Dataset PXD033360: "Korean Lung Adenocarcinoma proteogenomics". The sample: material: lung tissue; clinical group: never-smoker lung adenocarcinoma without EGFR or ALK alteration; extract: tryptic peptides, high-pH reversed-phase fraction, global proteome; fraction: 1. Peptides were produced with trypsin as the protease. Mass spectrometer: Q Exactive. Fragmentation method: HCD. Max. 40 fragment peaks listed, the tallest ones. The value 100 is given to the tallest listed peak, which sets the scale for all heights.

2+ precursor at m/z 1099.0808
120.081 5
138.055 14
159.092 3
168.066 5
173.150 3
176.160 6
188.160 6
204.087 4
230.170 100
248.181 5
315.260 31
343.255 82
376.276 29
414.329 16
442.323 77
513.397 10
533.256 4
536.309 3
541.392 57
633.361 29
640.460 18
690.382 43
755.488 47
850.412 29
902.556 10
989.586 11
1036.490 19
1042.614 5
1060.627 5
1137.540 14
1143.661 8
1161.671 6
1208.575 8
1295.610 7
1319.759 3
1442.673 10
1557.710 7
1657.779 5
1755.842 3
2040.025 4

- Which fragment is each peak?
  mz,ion
376.276,y1
536.309,y2
633.361,y3
690.382,y4
850.412,y5
1036.490,y6
1137.540,y7
1208.575,y8
1295.610,y9
1442.673,y10
1557.710,y11
1755.842,y13
343.255,b1
442.323,b2
541.392,b3
640.460,b4
755.488,b5
902.556,b6
989.586,b7
1060.627,b8
1161.671,b9
1042.614,b8-H2O
1143.661,b9-H2O
315.260,a1
414.329,a2
513.397,a3
120.081,immonium F
159.092,immonium W
230.170,whole tag

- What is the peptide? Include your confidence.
  [TMT6plex]-LVVVDFSATWC[Carbamidomethyl]GPC[Carbamidomethyl]K[TMT6plex]
P(correct): 0.99

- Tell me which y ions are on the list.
  y1, y2, y3, y4, y5, y6, y7, y8, y9, y10, y11 and y13.

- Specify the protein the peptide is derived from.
  Thioredoxin (TXN, P10599), residues 22 to 36.

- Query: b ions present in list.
  b1, b2, b3, b4, b5, b6, b7, b8 and b9.